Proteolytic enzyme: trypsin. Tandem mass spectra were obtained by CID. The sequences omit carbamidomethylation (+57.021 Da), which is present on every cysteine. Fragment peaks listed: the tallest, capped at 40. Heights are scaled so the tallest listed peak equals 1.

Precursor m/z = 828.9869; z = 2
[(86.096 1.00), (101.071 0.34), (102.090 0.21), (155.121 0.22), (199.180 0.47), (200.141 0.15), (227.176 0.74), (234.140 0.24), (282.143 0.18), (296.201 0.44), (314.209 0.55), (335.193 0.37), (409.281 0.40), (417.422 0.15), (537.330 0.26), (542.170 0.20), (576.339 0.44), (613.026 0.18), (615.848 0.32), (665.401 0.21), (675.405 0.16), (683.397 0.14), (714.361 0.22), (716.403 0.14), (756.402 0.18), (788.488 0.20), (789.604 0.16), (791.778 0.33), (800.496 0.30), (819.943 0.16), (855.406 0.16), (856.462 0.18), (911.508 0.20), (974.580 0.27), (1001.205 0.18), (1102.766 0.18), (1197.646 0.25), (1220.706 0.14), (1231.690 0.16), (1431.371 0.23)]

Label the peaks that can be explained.
234.14 y2 +SK | 335.19 y3 +T | 576.34 y5 +QL | 675.41 y6 +V | 788.49 y7 +L | 974.58 y8 +W | 615.85 y10++ +QQ | 227.18 b2 +LI | 314.21 b3 +S | 296.20 b3-H2O | 409.28 b4-H2O | 537.33 b5-H2O | 665.40 b6-H2O | 199.18 a2 | 86.10 Imm-L/I | 101.07 Imm-Q

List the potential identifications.
#1 LISIQQWLVQLTSK (99%)